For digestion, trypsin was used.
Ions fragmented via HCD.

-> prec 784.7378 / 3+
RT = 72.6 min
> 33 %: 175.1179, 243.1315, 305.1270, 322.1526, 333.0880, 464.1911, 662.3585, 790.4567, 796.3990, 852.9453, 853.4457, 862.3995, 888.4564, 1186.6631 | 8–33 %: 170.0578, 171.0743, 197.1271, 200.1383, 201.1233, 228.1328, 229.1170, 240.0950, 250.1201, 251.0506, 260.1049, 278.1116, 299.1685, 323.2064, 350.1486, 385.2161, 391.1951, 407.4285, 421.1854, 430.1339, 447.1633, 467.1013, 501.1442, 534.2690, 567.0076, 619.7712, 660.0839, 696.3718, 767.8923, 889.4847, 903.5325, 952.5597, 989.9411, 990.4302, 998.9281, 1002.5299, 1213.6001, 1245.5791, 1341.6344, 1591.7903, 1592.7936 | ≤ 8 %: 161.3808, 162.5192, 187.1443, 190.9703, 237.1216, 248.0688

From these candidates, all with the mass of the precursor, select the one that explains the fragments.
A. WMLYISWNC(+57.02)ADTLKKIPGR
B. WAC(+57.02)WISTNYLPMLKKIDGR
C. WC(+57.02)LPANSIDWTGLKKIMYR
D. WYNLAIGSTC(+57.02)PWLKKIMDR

Choice D, WYNLAIGSTC(+57.02)PWLKKIMDR.

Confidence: 0.99
Assignments: 175.1179 y1, 421.1854 y3, 534.2690 y4, 662.3585 y5, 790.4567 y6, 903.5325 y7, 1186.6631 y9, 767.8923 y12++, 1591.7903 y13, 796.3990 y13++, 852.9453 y14++, 888.4564 y15++, 350.1486 b2, 464.1911 b3, 447.1633 b3-NH3, 1245.5791 b11-H2O, 322.1526 a2, 200.1383 int. NL-CO, 228.1328 int. NL, 278.1116 int. YN, 299.1685 int. NLA, 391.1951 int. YNL, 853.4457 y14++ isotope, 1592.7936 y13 isotope